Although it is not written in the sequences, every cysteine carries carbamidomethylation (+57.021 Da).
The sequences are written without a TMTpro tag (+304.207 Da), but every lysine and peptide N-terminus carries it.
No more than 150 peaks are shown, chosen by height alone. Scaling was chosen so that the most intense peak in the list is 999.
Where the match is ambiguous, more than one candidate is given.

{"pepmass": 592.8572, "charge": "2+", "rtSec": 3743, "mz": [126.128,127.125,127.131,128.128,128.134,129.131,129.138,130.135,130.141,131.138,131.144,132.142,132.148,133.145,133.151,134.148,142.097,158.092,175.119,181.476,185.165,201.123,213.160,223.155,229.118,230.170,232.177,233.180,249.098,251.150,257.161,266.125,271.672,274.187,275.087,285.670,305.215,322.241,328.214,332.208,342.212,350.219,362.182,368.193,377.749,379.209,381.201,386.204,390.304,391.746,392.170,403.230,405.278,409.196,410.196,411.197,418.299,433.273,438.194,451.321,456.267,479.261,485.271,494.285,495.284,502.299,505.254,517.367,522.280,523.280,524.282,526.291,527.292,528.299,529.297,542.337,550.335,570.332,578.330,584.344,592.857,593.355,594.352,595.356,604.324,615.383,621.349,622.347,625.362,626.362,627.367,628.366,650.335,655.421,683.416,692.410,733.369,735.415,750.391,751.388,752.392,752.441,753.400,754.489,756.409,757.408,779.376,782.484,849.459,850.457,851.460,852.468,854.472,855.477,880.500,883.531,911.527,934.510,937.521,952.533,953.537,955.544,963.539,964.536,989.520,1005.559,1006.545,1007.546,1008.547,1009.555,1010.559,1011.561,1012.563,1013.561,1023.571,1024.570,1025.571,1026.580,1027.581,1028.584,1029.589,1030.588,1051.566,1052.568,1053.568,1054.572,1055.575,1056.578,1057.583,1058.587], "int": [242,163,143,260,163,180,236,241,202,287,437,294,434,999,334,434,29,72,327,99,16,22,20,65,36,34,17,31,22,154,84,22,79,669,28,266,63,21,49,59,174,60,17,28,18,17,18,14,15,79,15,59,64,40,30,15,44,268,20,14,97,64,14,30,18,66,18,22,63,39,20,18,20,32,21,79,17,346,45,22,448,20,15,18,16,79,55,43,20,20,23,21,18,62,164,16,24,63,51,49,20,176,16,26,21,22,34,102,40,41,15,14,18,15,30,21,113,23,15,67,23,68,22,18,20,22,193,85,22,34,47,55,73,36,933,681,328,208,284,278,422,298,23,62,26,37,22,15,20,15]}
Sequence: QHLVEVR, firm
Modified residues: only the fixed ones
Monoisotopic mass: 1183.6998 Da
Mass error: +0.0 ppm
Matched intensity: 55%
Cleavages seen: 6 of 6
Measured neutral mass: 1183.700 Da
Order not shown by the fragments: none
Fragment matches:
- tag reporter, 126.128
- tag reporter, 127.125
- tag reporter, 127.131
- tag reporter, 128.128
- tag reporter, 128.134
- tag reporter, 129.131
- tag reporter, 129.138
- tag reporter, 130.135
- tag reporter, 130.141
- tag reporter, 131.138
- tag reporter, 131.144
- tag reporter, 132.142
- tag reporter, 132.148
- tag reporter, 133.145
- tag reporter, 133.151
- tag reporter, 134.148
- y1-NH3, 158.092
- y1, 175.119
- y2-NH3, 257.161
- y2, 274.187
- tag ion, 305.215
- int. HLV, 350.219
- y3-NH3, 386.204
- b4++, 391.746
- y3, 403.230
- a1, 405.278
- b1, 433.273
- b5++, 456.267
- int. HLVE, 479.261
- y4-NH3, 485.271
- y4, 502.299
- a2, 542.337
- b2, 570.332
- precursor-NH3++, 584.344
- precursor++, 592.857
- precursor++ isotope, 593.355
- y5, 615.383
- a3, 655.421
- b3, 683.416
- y6-NH3, 735.415
- y6, 752.441
- a4, 754.489
- b4, 782.484
- a5, 883.531
- b5, 911.527

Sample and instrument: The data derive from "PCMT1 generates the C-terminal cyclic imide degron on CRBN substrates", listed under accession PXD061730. Species listed for the study: Homo sapiens and Mus musculus. The sample: run type: fraction series; material: hippocampus; tmt channels: wild type and Crbn knockout mice (4 each); fraction: 4. For digestion, trypsin was used. Acquisition details: instrument Orbitrap Eclipse, fragmentation HCD.